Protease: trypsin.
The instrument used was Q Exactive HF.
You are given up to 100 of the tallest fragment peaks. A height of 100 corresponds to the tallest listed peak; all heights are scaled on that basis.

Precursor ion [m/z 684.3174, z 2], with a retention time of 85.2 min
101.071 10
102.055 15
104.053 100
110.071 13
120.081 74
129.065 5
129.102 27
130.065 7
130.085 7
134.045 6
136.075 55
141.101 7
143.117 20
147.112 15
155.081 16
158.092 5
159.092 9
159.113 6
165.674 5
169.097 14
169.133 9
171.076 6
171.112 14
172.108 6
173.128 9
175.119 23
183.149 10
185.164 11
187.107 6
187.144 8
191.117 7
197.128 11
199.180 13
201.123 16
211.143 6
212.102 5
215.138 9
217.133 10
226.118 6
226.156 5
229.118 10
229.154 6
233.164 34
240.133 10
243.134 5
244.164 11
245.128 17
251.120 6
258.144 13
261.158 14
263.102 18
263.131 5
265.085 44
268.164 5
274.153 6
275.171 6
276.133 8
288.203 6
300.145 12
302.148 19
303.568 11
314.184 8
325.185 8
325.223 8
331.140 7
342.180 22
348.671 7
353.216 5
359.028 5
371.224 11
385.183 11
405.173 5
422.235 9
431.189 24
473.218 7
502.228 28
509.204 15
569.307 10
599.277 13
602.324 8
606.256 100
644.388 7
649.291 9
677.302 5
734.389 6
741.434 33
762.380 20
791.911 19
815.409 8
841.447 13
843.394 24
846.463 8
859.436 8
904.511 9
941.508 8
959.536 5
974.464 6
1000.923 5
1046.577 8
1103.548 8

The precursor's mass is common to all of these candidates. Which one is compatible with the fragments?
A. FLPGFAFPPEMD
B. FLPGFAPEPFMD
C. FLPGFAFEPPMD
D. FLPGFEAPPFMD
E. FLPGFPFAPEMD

D, which is FLPGFEAPPFMD. Number of matched b and y ions: 4 for A, 6 for B, 4 for C, 9 for D and 4 for E.

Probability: 99%
Ion assignments: 104.053 immonium M, 606.256 y(5), 120.081 immonium F, 265.085 y(2), 233.164 a(2), 502.228 internal PGFEA, 431.189 internal PGFE, 342.180 internal PPF, 762.380 b(7), 302.148 internal PGF, 102.055 immonium E, 509.204 y(4), 261.158 b(2), 599.277 internal PGFEAP, 859.436 b(8), 1103.548 b(10), 473.218 internal PPFM, 734.389 a(7), 134.045 y(1), 677.302 y(6), 405.173 internal GFEA, 268.164 internal LPG